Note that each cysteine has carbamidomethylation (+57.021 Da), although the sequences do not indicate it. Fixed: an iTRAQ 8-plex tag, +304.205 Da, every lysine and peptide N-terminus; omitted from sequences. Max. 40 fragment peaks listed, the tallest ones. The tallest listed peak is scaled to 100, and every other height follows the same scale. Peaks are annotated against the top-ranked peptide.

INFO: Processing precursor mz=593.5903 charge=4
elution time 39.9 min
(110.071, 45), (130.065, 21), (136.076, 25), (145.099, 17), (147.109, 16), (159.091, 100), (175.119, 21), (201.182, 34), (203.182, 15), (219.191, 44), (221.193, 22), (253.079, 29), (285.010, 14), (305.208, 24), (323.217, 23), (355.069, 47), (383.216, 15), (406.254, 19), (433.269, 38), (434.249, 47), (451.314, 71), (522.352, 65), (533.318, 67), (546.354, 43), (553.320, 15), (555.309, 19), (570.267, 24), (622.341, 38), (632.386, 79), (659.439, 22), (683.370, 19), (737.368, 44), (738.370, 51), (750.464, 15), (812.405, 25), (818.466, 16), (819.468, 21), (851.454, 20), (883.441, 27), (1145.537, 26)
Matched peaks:
| m/z | ion |
|---|---|
| 451.314 | y1 +K |
| 433.269 | b2 +GA |
| 546.354 | b3 +I |
| 659.439 | b4 +L |
| 110.071 | imm H |
Proposed sequence: GAILPAGIVVSHEDQEK, 55% / other, 45%
Neutral mass: 2370.332 Da

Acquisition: Sample source (organism): Penaeus vannamei. Sample conditions: material: hepatopancreas; treatment: white spot syndrome virus infection; time: 12 h post infection. Proteins were subjected to digestion with trypsin. Instrument: Q Exactive HF.